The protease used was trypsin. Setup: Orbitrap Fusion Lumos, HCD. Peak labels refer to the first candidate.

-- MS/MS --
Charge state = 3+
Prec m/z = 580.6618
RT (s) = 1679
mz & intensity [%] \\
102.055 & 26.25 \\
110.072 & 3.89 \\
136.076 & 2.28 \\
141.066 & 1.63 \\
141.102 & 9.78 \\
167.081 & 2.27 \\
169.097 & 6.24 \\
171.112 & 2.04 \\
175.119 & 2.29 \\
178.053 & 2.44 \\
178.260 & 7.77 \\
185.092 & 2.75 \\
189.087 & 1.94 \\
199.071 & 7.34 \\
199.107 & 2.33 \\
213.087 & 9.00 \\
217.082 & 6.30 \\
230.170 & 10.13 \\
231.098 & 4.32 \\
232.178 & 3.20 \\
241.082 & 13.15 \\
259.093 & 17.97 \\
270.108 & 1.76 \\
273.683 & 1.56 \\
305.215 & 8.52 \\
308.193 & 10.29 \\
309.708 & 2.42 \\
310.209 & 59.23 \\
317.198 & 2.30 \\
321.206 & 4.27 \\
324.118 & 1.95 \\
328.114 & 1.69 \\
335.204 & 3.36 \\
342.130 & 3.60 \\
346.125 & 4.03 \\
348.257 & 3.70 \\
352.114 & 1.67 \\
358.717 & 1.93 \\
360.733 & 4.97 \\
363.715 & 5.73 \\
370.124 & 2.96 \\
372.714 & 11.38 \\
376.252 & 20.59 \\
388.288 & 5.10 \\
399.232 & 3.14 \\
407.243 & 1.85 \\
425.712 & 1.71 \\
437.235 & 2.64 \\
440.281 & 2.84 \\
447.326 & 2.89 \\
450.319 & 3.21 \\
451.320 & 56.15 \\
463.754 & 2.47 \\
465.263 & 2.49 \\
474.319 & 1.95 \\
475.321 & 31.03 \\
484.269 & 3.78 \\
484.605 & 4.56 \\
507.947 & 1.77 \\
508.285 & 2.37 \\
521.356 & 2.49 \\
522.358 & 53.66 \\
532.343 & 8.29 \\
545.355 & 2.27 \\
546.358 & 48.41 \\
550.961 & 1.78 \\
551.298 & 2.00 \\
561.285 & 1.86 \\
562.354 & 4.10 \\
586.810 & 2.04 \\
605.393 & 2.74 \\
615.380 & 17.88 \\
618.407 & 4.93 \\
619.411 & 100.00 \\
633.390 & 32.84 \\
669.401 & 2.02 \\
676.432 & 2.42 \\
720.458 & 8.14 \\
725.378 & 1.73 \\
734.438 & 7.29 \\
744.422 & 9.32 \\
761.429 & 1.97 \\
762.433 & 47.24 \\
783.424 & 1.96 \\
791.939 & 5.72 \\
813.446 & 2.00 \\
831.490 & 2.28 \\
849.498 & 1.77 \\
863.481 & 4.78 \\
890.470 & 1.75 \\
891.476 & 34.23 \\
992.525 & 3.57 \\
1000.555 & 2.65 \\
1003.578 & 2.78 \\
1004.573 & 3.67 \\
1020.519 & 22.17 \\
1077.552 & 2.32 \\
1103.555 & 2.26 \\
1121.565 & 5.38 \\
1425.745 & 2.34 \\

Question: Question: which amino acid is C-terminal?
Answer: It is lysine (K).

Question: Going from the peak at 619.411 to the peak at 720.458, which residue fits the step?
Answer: The gap equals 101.047 and corresponds to threonine (T), which has a residue mass of 101.048.

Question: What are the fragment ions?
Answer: 451.320 [y1 +K(+304.21)]; 522.358 [y2 +A]; 619.411 [y3 +P]; 310.209 [y3²⁺]; 720.458 [y4 +T]; 360.733 [y4²⁺]; 849.498 [y5 +E]; 376.252 [b1 +(+304.21)-A]; 475.321 [b2 +V]; 546.358 [b3 +A]; 633.390 [b4 +S]; 762.433 [b5 +E]; 891.476 [b6 +E]; 1020.519 [b7 +E]; 1121.565 [b8 +T]; 831.490 [y5-H2O]; 615.380 [b4-H2O]; 744.422 [b5-H2O]; 1103.555 [b8-H2O]; 348.257 [a1]; 447.326 [a2]; 605.393 [a4]; 734.438 [a5]; 863.481 [a6]; 992.525 [a7]; 141.102 [int. PA-CO]; 169.097 [int. PA]; 171.112 [int. VA]; 189.087 [int. SE-CO]; 199.071 [int. SE-H2O]; 199.107 [int. TP]; 213.087 [int. ET-H2O]; 217.082 [int. SE]; 231.098 [int. ET]; 241.082 [int. EE-H2O]; 259.093 [int. EE]; 328.114 [int. SEE-H2O]; 346.125 [int. SEE]; 102.055 [immonium E]; 305.215 [tag ion]

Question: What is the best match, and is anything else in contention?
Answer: (+304.21)-AVASEEETPAK(+304.21) [99%]